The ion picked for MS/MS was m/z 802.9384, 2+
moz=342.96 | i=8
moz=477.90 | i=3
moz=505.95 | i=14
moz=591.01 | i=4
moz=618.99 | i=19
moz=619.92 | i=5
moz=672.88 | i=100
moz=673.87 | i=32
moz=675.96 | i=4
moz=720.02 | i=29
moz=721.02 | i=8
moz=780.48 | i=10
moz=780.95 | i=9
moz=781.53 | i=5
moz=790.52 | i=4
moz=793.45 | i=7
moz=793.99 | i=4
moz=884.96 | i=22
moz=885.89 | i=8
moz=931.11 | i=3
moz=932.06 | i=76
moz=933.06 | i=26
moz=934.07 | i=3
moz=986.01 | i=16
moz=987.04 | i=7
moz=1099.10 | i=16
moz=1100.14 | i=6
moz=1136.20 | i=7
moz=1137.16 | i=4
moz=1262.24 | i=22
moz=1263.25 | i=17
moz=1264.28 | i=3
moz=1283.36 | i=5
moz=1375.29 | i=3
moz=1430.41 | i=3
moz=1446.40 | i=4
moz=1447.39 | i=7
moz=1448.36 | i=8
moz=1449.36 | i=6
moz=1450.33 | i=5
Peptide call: [+229.1629]-LYLTPDGFFFR
Confidence in the match: near certain
Precursor mass error: +1.3 ppm; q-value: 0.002; Organism: Homo sapiens; Precursor neutral mass: 1603.862 Da; Stretches of unproven order: P5-D6, G7-F8
Fragment matches:
342.96 b1
477.90 a2
505.95 b2
591.01 a3
618.99 b3
619.92 b3 13C
672.88 y5
673.87 y5 13C
720.02 b4
721.02 b4 13C
793.45 precursor-H2O(2+)
884.96 y7
885.89 y7 13C
932.06 b6
933.06 b6 13C
986.01 y8
987.04 y8 13C
1099.10 y9
1100.14 y9 13C
1136.20 b8
1137.16 b8 13C
1262.24 y10
1263.25 y10 13C
1283.36 b9
1430.41 b10

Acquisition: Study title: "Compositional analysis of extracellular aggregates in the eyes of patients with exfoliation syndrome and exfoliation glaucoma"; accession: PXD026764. organism=Homo sapiens. Sample conditions: material: lens capsule; fraction: 40% acetonitrile elution step. The protease here was trypsin. Fragmentation was carried out by CID, with Orbitrap Fusion as the instrument. Fragments were measured at unit resolution, so match them within 0.5 m/z.